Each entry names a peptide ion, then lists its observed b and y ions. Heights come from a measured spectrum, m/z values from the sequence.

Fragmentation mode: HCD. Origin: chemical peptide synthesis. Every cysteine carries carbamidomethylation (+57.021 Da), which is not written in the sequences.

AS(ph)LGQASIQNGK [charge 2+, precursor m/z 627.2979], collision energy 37
147.113 [25] (y1)
204.134 [40] (y2)
318.177 [78] (y3)
446.236 [52] (y4)
559.320 [36] (y5)
646.352 [84] (y6)
717.389 [100] (y7)
845.448 [8] (y8)
902.469 [68] (y9)

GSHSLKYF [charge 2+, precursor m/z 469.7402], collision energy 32
145.061 [8] (b2)
166.086 [100] (y1)
282.120 [53] (b3)
329.150 [56] (y2)
369.152 [71] (b4)
387.201 [29] (b7++)
397.713 [47] (y6++)
441.229 [16] (y7++)
457.245 [23] (y3)
482.236 [54] (b5)
610.331 [21] (b6)
657.361 [18] (y5)
773.394 [9] (b7)

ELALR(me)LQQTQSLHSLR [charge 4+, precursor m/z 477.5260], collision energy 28
175.119 [6] (y1)
243.134 [6] (b2)
256.651 [13] (y4++)
288.203 [1] (y2)
313.193 [5] (y5++)
356.709 [9] (y6++)
375.235 [22] (y3)
420.738 [8] (y7++)
471.262 [22] (y8++)
494.283 [47] (y12+++)
512.294 [42] (y4)
531.978 [47] (y13+++)
535.291 [12] (y9++)
555.657 [100] (y14+++)
593.351 [5] (y15+++)
599.320 [2] (y10++)
625.378 [12] (y5)
655.862 [2] (y11++)
712.410 [37] (y6)
840.469 [16] (y7)
941.516 [9] (y8)

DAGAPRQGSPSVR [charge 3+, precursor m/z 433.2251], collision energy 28
175.119 [5] (y1)
187.071 [10] (b2)
229.640 [2] (y4++)
244.093 [11] (b3)
315.130 [2] (b4)
361.219 [1] (y3)
458.272 [6] (y4)
492.273 [46] (y9++)
527.791 [7] (y10++)
556.302 [100] (y11++)
602.326 [2] (y6)
730.384 [1] (y7)

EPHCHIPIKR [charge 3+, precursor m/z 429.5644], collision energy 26
175.119 [7] (y1)
257.179 [42] (y4++)
303.214 [5] (y2)
313.721 [3] (y5++)
331.129 [2] (b5++)
382.250 [2] (y6++)
387.671 [2] (b6++)
416.298 [6] (y3)
462.266 [7] (y7++)
513.351 [100] (y4)
530.795 [11] (y8++)
626.435 [3] (y5)
661.251 [9] (b5)
774.335 [2] (b6)

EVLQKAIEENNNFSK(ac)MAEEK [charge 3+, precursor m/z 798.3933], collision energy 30
147.113 [18] (y1)
229.118 [29] (b2)
276.155 [27] (y2)
342.202 [4] (b3)
389.194 [9] (y6++)
405.198 [20] (y3)
470.261 [4] (b4)
476.235 [43] (y4)
506.244 [3] (y8++)
598.356 [3] (b5)
607.276 [50] (y5)
669.393 [14] (b6)
691.849 [3] (b12++)
777.381 [42] (y6)
782.477 [12] (b7)
864.413 [100] (y7)
911.520 [10] (b8)
962.459 [4] (y16++)
1011.482 [49] (y8)
1040.562 [9] (b9)
1083.031 [4] (y18++)
1125.525 [18] (y9)
1154.605 [8] (b10)
1268.648 [3] (b11)
1353.610 [4] (y11)